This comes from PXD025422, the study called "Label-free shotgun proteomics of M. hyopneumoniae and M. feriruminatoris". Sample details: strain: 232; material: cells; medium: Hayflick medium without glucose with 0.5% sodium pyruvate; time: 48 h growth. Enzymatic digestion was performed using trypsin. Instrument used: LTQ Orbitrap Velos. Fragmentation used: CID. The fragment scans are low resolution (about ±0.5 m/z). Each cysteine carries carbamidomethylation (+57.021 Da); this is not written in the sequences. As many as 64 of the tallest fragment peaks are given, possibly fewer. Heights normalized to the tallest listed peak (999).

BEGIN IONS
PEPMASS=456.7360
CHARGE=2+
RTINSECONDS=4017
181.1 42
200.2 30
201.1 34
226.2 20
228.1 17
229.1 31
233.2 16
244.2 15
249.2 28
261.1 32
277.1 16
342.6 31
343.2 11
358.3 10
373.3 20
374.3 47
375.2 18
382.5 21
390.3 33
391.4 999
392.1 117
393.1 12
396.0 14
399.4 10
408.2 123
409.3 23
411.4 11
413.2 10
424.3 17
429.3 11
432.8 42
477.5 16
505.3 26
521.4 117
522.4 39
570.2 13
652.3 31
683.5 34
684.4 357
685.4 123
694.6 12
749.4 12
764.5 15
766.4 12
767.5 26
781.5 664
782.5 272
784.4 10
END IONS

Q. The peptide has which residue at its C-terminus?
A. That is lysine (K).

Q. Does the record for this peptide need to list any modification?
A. None.

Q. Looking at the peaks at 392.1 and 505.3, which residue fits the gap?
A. The gap comes to 113.2. The residue that fits is leucine or isoleucine (L/I), residue mass 113.1.

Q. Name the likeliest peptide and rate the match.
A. MPYLFNK - 99%

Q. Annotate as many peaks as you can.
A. a2+ = 201.1, b2+ = 229.1, y2+ = 261.1, y5++ = 342.6, b3-H2O+ = 374.3, y3-H2O+ = 390.3, y6++ = 391.4, b3+ = 392.1, b3+ iso1 = 393.1, y3+ = 408.2, y3+ iso1 = 409.3, b4+ = 505.3, y4+ = 521.4, y4+ iso1 = 522.4, b5+ = 652.3, y5+ = 684.4, y5+ iso1 = 685.4, y6+ = 781.5, y6+ iso1 = 782.5

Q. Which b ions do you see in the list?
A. b2, b3, b4 and b5.

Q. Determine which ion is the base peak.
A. That peak, m/z 391.4, is y6++: the last 6 residues (PYLFNK), charge 2+.

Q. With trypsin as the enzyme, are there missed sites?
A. No.